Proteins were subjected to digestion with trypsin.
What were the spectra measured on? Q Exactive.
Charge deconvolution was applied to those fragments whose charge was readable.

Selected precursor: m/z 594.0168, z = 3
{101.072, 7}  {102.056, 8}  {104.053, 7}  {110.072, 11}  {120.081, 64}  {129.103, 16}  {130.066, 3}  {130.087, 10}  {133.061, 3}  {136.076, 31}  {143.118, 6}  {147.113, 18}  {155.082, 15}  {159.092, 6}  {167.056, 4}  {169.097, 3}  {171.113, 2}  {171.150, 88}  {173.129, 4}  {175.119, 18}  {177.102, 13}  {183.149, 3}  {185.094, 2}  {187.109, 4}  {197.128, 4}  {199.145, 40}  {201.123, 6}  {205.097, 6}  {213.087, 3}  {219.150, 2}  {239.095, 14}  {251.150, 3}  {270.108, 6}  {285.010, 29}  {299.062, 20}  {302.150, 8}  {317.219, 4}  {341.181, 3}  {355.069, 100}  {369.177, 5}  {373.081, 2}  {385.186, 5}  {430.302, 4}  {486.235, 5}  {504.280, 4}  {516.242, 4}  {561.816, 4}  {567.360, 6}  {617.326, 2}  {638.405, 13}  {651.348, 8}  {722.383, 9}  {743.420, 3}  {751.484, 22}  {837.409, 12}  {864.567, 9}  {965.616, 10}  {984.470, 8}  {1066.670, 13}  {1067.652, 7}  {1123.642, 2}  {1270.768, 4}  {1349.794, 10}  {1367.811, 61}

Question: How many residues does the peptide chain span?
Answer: Residues: 17.

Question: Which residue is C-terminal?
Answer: Lysine, symbol K.

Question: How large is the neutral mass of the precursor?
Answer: Neutral mass = 3 × (m/z − 1.00728) = 1779.029 Da.

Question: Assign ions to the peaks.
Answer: 147.113 = y1 +K, 317.219 = y3 +AV, 430.302 = y4 +L, 567.360 = y5 +H, 638.405 = y6 +A, 751.484 = y7 +L, 864.567 = y8 +I, 965.616 = y9 +T, 1066.670 = y10 +T, 1270.768 = y12 +GF, 1367.811 = y13 +P, 199.145 = b2 +VV, 129.103 = y1-H2O, 130.087 = y1-NH3, 1349.794 = y13-H2O, 171.150 = a2, 143.118 = int AV-CO, 155.082 = int PG, 171.113 = int AV, 177.102 = int GF-CO, 185.094 = int DP-CO, 205.097 = int GF, 213.087 = int DP, 251.150 = int HL, 270.108 = int DPG, 302.150 = int PGF, 369.177 = int VDPG, 110.072 = imm H, 120.081 = imm F

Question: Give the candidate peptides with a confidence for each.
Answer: VVVDPGFTTILAHLAVK
How sure: 99%